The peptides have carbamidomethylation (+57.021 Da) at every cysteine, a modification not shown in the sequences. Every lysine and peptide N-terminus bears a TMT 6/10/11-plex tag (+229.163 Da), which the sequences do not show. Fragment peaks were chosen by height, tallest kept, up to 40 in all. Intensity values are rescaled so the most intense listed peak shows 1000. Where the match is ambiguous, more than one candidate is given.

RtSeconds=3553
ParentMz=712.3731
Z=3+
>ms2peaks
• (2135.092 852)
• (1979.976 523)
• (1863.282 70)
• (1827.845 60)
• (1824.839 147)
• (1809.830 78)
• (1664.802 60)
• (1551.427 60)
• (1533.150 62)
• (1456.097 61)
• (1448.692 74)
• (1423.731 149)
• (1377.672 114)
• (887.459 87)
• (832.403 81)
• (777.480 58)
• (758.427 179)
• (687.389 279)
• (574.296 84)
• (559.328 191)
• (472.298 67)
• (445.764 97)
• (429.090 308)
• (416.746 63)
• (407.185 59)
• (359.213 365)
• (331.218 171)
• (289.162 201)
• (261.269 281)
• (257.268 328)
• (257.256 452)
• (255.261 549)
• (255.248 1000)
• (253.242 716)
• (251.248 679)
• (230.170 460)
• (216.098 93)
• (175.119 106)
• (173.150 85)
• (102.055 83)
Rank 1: EISQAETGEEGKENR (high)
Mods: only the fixed ones
Theoretical neutral mass: 2134.0908 Da
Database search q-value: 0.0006
Fragment ions: imm E = 102.055, y1 = 175.119, cleaved tag = 230.170, y2 = 289.162, a1 = 331.218, b1 = 359.213, y5++ = 416.746, b2 = 472.298, b3 = 559.328, y8++ = 574.296, b4 = 687.389, b5 = 758.427, y13++ = 832.403, b6 = 887.459, y10 = 1377.672, y11 = 1448.692, prec = 2135.092

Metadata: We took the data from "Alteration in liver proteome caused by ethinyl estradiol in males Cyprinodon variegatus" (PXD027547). This one is from Cyprinodon variegatus. Sample conditions: run type: fraction series; material: liver; sex: male; TMT mix: 5 ethinyl estradiol 100 ng/L pools and 5 solvent control (DMSO) pools; time: 7 days exposure. Proteolytic enzyme: trypsin. Mass spectrometer: LTQ Orbitrap Elite.